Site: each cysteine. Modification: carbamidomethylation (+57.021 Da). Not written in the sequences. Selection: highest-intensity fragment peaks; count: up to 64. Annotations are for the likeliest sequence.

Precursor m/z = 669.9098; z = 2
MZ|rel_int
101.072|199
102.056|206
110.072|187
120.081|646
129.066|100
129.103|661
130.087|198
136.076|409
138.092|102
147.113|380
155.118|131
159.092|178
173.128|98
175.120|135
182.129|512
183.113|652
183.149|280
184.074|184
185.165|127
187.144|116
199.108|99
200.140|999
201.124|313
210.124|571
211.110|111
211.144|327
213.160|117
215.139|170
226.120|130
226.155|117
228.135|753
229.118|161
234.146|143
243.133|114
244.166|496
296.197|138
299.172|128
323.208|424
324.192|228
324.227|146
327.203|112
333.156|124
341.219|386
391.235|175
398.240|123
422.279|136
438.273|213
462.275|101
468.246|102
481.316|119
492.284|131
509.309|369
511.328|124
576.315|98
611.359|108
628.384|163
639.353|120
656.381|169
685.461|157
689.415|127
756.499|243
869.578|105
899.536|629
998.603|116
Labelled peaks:
147.113: y1 +K
244.166: y2 +P
391.235: y3 +F
462.275: y4 +A
576.315: y5 +N
899.536: y8 +PLL
998.603: y9 +V
228.135: b2 +QV
341.219: b3 +I
129.103: y1-H2O
130.087: y1-NH3
226.155: y2-H2O
210.124: b2-H2O
211.110: b2-NH3
323.208: b3-H2O
324.192: b3-NH3
422.279: b4-H2O
101.072: a1
200.140: a2
183.149: PL-CO internal
185.165: VI-CO internal
211.144: PL internal
213.160: VI internal
299.172: LNA internal
324.227: PLL internal
333.156: NAF internal
438.273: PLLN internal
509.309: PLLNA internal
656.381: PLLNAF internal
120.081: imm F
Interpretation: QVIVPLLNAFPK
Est. probability: 0.99
Could also be: n/a
Mods: none; Monoisotopic mass: 1337.8071 Da; Error: -1.5 ppm; Intensity explained: 61%; Bonds covered: 8 of 11; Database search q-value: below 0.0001

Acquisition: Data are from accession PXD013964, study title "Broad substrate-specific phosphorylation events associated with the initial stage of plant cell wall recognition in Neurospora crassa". Sample from Neurospora crassa. The protein sample was treated with trypsin for digestion. Data were collected on Q Exactive.